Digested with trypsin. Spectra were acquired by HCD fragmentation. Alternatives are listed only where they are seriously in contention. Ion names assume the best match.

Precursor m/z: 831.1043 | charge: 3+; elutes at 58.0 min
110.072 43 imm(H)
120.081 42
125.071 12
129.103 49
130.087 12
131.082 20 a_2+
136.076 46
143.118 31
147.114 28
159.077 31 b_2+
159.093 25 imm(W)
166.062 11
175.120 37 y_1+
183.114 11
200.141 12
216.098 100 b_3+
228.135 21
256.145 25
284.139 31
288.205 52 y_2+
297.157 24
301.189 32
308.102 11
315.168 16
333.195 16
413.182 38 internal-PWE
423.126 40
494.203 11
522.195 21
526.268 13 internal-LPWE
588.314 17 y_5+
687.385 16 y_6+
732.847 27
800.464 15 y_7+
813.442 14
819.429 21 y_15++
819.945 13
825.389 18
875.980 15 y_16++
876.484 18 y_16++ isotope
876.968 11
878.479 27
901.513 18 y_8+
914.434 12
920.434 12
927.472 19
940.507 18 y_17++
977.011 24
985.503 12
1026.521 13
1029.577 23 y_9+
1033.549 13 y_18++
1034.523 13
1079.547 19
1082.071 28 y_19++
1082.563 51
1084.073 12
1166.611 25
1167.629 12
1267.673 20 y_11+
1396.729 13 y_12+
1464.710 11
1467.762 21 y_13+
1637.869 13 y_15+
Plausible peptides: {"SAGLPWELGLAETHQTLVANDLR": 0.99}
Mods: none
Chemical formula: C110H175N31O35
Precursor mass error: +1.8 ppm
Explained intensity: 43%
Bonds covered: 17 of 22
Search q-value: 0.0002
Precursor neutral mass: 2490.291 Da
Order taken from the database: S1-A2, G9-L10, T13-H14, A19-D21